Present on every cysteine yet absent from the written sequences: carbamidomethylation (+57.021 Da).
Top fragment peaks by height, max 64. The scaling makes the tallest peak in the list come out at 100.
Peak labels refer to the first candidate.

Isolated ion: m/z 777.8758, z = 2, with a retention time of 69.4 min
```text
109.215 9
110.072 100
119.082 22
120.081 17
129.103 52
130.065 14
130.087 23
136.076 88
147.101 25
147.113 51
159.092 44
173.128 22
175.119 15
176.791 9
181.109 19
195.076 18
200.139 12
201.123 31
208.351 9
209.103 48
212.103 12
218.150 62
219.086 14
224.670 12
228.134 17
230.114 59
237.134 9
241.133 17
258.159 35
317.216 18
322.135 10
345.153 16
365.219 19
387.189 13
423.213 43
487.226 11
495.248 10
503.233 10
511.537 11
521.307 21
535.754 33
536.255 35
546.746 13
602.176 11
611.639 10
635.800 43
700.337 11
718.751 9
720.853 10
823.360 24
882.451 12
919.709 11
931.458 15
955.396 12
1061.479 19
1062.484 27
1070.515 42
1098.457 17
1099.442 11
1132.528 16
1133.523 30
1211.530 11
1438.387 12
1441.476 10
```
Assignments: 147.113 y1+ +K | 218.150 y2+ +A | 317.216 y3+ +V | 1061.479 y9+ | 1132.528 y10+ +A | 423.213 b3+ +WVH | 129.103 y1-H2O+ | 130.087 y1-NH3+ | 200.139 y2-H2O+ | 201.123 y2-NH3+ | 258.159 a2+ | 110.072 immonium H | 136.076 immonium Y | 159.092 immonium W
ID: WVHAMETYGYVAK, probability 90%
Modifications: none | Chemical formula: C73H103N17O19S | Explained intensity: 40% | Backbone bonds with an ion: 5 of 12 | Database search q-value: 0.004 | Taxon: Chlamydomonas reinhardtii | Observed mass: 1553.737 Da | Residues whose order the peaks leave open: W1-H3, M5-Y10

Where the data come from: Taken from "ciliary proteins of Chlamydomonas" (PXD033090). Sample: Chlamydomonas reinhardtii. Protease: trypsin. The fragmentation method was HCD, and the measurements were made on Q Exactive HF.